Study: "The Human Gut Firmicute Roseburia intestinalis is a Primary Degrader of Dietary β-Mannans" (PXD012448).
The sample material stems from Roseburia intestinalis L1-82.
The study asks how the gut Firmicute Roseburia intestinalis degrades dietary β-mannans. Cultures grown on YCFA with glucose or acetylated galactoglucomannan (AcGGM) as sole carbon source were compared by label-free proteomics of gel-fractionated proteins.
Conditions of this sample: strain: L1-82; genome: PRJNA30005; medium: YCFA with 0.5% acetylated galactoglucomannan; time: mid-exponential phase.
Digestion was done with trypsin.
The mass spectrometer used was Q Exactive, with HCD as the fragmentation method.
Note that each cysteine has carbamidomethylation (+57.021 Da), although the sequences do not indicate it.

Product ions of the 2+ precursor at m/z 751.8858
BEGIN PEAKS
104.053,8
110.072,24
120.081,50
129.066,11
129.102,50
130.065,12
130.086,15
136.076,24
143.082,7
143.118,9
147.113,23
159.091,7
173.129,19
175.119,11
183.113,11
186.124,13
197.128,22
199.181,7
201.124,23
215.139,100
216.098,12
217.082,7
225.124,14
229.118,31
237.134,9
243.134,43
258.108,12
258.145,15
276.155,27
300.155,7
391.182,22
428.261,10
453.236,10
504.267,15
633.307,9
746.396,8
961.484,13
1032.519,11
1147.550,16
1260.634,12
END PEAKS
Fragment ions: 129.102 y1-H2O, 130.086 y1-NH3, 147.113 y1, 201.124 internal ID-CO, 215.139 a2, 216.098 internal SQ, 225.124 b2-H2O, 229.118 internal ID, 243.134 b2, 258.145 y2-H2O, 276.155 y2, 300.155 internal IDA, 391.182 y3, 453.236 b4-H2O, 504.267 y4, 633.307 y5, 746.396 y6, 961.484 y8, 1032.519 y9, 1147.550 y10, 1260.634 y11
Sequence: EIIDASQLELN[+0.9840]EK [99%]
Molecular formula: C64H107N15O26
Calculated mass: 1501.7512 Da
Precursor error: +3.9 ppm
Intensity explained: 63%
Bond coverage: 10 of 12
Protein: Small ribosomal subunit protein uS5 (rpsE, C7GCY7)
Position in protein: 4-16
Neutral mass: 1501.757 Da